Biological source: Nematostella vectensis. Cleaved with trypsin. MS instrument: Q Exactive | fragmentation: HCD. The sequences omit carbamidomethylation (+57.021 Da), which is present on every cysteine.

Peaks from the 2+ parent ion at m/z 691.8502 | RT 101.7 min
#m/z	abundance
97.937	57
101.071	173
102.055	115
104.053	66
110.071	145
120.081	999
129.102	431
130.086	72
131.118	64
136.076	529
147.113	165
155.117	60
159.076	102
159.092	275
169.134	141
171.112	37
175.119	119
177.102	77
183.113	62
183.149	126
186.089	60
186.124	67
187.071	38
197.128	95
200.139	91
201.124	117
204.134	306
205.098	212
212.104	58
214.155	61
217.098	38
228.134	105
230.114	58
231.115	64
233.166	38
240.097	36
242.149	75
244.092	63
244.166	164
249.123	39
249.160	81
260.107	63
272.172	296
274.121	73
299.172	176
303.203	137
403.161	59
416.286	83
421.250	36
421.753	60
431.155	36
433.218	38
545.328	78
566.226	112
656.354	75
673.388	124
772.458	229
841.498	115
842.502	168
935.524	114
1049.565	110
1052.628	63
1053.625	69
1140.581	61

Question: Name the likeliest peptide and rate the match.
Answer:
1. FGENYVQELVGK (prob. 99%)

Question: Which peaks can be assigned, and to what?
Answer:
m/z 147.11: y1+
m/z 204.13: y2+
m/z 303.20: y3+
m/z 416.29: y4+
m/z 545.33: y5+
m/z 673.39: y6+
m/z 772.46: y7+
m/z 935.52: y8+
m/z 1049.57: y9+
m/z 205.10: b2+
m/z 129.10: y1-H2O+
m/z 130.09: y1-NH3+
m/z 186.12: y2-H2O+
m/z 431.16: b4-NH3+
m/z 177.10: a2+
m/z 159.08: internal GE-CO
m/z 187.07: internal GE
m/z 200.14: internal VQ-CO
m/z 228.13: internal VQ
m/z 244.09: internal EN
m/z 101.07: imm. Q
m/z 102.06: imm. E
m/z 120.08: imm. F
m/z 136.08: imm. Y